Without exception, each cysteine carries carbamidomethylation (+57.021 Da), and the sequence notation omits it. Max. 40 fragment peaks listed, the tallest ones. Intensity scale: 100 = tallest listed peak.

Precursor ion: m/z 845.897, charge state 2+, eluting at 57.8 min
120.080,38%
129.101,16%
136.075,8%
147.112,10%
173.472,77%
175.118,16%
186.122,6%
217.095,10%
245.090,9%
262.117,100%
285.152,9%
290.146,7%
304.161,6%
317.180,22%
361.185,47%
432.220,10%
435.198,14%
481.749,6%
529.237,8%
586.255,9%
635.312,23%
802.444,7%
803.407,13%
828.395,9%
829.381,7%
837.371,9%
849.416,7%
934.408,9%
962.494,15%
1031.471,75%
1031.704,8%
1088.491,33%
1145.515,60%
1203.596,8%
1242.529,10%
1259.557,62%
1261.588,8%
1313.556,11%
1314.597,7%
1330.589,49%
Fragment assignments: y1 at 175.118 | y2 at 304.161 | y3 at 435.198 | y5 at 635.312 | y9 at 1031.471 | y10 at 1088.491 | y11 at 1145.515 | y12 at 1259.557 | y13 at 1330.589 | b2 at 262.117 | b3 at 361.185 | b4 at 432.220 | y7-H2O at 829.381 | y12-NH3 at 1242.529 | y13-NH3 at 1313.556 | b2-NH3 at 245.090 | b5-NH3 at 529.237 | b6-NH3 at 586.255 | precursor-NH3 2+ at 837.371 | int NVA at 285.152 | imm(F) at 120.080
Proposed peptide: FNVANGGPSPDTVMER, confident, 99%
Calculated monoisotopic mass: 1689.7781 Da | Neutral mass: 1689.779 Da | Stretches of unproven order: F1-N2, P8-D11, T12-V13

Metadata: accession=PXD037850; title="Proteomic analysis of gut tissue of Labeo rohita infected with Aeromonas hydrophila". The sample originates from Labeo rohita. The digesting enzyme was trypsin. Instrument: Orbitrap Fusion, HCD.